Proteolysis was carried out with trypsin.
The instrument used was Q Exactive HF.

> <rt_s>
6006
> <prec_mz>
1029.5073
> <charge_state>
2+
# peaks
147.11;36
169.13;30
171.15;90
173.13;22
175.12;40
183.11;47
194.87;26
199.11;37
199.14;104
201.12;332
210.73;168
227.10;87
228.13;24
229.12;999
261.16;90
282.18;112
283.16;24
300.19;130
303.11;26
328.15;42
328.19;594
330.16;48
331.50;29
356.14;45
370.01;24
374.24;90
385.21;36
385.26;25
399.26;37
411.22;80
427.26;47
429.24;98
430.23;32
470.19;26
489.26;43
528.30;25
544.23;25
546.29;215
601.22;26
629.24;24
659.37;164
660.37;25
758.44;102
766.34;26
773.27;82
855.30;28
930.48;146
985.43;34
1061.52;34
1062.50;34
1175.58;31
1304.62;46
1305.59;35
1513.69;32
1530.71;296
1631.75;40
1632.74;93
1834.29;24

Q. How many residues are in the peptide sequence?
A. 19 residues.

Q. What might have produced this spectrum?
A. VEVVTPEENMGDVIGDLNK
Reliability: 0.99

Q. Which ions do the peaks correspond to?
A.
| m/z | ion |
|---|---|
| 147.11 | y1+ +K |
| 261.16 | y2+ +N |
| 374.24 | y3+ +L |
| 489.26 | y4+ +D |
| 546.29 | y5+ +G |
| 659.37 | y6+ +I |
| 758.44 | y7+ +V |
| 930.48 | y9+ +GD |
| 1061.52 | y10+ +M |
| 1175.58 | y11+ +N |
| 1304.62 | y12+ +E |
| 1530.71 | y14+ +PE |
| 1631.75 | y15+ +T |
| 229.12 | b2+ +VE |
| 328.19 | b3+ +V |
| 427.26 | b4+ +V |
| 528.30 | b5+ +T |
| 1513.69 | y14-NH3+ |
| 201.12 | a2+ |
| 300.19 | a3+ |
| 399.26 | a4+ |
| 171.15 | int(VV-CO) |
| 199.11 | int(TP) |
| 199.14 | int(VV) |
| 227.10 | int(PE) |
| 228.13 | int(LN) |
| 328.15 | int(TPE) |
| 356.14 | int(PEE) |
| 385.21 | int(GDVI) |
| 429.24 | int(EVVT) |
| 470.19 | int(PEEN) |
| 601.22 | int(PEENM) |
| 430.23 | int(EVVT) 13C |
| 660.37 | y6+ 13C |